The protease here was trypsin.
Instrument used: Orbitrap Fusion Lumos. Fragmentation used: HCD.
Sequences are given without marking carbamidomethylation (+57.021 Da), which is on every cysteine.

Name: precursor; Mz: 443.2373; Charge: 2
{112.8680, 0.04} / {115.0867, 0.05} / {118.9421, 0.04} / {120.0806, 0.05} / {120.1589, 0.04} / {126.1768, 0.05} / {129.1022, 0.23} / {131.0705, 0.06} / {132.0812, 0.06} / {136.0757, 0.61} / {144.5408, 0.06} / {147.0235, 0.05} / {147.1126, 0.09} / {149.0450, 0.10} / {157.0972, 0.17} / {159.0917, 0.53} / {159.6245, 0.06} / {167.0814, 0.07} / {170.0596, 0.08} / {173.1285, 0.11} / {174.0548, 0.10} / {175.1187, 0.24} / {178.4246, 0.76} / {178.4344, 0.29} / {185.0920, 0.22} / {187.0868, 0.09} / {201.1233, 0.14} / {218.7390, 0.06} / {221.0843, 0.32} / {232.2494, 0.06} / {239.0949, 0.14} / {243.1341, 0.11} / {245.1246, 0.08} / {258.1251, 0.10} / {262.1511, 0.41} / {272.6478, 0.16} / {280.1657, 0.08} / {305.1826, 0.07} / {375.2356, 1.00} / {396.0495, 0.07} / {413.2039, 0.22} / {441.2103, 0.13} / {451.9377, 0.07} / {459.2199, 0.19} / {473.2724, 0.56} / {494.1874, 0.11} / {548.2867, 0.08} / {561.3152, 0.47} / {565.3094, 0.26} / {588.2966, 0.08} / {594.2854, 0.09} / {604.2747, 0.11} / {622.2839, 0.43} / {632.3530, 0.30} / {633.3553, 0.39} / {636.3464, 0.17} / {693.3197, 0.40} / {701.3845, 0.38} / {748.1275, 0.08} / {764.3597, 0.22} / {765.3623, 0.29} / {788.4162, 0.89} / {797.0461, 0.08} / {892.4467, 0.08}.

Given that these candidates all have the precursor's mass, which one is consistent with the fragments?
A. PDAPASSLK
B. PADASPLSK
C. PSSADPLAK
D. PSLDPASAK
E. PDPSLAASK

Answer: D

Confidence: very strong
Identified fragments: {"y1-H2O": 129.1022, "y1": 147.1126, "a2": 157.0972, "b2-H2O": 167.0814, "b2": 185.0920, "y2-NH3": 201.1233, "b3-H2O": 280.1657, "y3": 305.1826, "b4": 413.2039, "y5": 473.2724, "y6": 588.2966, "y7": 701.3845, "y8": 788.4162}